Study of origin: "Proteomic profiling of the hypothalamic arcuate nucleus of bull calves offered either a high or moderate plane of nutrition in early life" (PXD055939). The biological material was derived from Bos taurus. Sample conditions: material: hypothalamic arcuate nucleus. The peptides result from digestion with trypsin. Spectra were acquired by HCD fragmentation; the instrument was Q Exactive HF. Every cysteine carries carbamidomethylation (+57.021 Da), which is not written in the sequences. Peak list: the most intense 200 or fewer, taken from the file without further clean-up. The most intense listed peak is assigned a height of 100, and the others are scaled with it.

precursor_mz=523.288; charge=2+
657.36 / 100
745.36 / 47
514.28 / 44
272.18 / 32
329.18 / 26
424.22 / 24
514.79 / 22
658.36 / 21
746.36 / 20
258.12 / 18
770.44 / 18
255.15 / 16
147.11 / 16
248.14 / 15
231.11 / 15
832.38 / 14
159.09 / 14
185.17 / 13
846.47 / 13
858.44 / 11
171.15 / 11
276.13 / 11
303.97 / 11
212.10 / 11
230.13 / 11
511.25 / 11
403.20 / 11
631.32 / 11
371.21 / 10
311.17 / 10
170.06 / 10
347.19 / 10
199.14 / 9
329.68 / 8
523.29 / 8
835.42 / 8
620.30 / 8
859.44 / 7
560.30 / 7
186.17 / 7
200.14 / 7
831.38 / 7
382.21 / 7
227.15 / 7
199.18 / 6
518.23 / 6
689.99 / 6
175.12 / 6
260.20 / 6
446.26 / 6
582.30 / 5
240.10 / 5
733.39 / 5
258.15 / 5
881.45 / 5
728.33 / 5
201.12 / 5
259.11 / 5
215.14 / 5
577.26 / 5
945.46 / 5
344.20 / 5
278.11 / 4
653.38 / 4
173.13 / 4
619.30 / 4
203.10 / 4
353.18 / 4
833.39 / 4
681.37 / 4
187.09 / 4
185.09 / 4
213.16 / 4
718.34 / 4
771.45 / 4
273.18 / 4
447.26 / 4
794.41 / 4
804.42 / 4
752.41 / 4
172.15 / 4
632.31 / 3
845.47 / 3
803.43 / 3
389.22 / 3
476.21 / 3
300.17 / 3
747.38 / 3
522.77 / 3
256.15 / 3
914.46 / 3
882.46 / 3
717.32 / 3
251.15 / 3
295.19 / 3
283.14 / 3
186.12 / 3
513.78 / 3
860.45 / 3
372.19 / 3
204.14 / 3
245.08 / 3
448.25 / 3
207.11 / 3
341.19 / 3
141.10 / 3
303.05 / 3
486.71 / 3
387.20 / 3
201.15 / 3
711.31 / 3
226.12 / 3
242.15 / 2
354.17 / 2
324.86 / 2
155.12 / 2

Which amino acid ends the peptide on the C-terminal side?
K, lysine.

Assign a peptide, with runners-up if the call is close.
QFIPNVAEK, probability 0.99

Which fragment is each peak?
mz,ion
147.11,y1
248.14,a2
258.12,b2-18
258.15,y2-18
259.11,b2-17
276.13,b2
311.17,PNV internal
329.18,y6^2
329.68,y6^2 13C
347.19,y3
371.21,b3-18
372.19,b3-17
382.21,PNVA internal
389.22,b3
446.26,y4
511.25,PNVAE internal
514.28,precursor-18^2
514.79,precursor-18^2 13C
560.30,y5
582.30,b5-18
657.36,y6
658.36,y6 13C
681.37,b6-18
752.41,b7-18
770.44,y7
771.45,y7 13C
881.45,b8-18
882.46,b8-18 13C
Probably co-isolated: WINLDNNR, charge 2, m/z 522.77; its peaks: y1 175.12, b2 300.17, y3 403.20, y4 518.23, y5 631.32, y6 745.36, y7 858.44